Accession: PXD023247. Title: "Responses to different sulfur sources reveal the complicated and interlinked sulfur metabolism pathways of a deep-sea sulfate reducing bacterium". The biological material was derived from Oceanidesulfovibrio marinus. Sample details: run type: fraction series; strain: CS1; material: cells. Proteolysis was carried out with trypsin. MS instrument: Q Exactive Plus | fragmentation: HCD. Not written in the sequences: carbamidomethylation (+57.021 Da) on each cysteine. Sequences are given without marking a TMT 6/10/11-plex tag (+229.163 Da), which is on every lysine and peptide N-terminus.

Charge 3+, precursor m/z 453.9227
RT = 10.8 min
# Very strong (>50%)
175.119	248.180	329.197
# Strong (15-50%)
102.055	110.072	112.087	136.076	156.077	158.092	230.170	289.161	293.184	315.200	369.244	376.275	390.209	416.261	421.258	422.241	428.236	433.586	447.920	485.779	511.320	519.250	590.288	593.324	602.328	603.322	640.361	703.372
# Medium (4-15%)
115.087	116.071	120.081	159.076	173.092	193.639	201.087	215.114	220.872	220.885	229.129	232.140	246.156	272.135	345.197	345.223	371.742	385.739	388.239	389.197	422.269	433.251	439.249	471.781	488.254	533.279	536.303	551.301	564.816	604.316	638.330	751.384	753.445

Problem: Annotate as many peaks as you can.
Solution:
175.12 → y1 +R
232.14 → y2 +G
289.16 → y3 +G
390.21 → y4 +T
519.25 → y5 +E
590.29 → y6 +A
703.37 → y7 +L
193.64 → b1++ +R
329.20 → b4++ +AAE
385.74 → b5++ +L
421.26 → b6++ +A
485.78 → b7++ +E
536.30 → b8++ +T
564.82 → b9++ +G
593.32 → b10++ +G
158.09 → y1-NH3
215.11 → y2-NH3
272.14 → y3-NH3
511.32 → b3-NH3
640.36 → b4-NH3
753.45 → b5-NH3
447.92 → prec-H2O+++
159.08 → TG internal
173.09 → AE-CO internal
201.09 → AE internal
102.06 → E immonium
112.09 → R-NH3 immonium
230.17 → intact tag

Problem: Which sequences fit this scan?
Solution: RAAELAETGGR
Estimated confidence: secure, 99%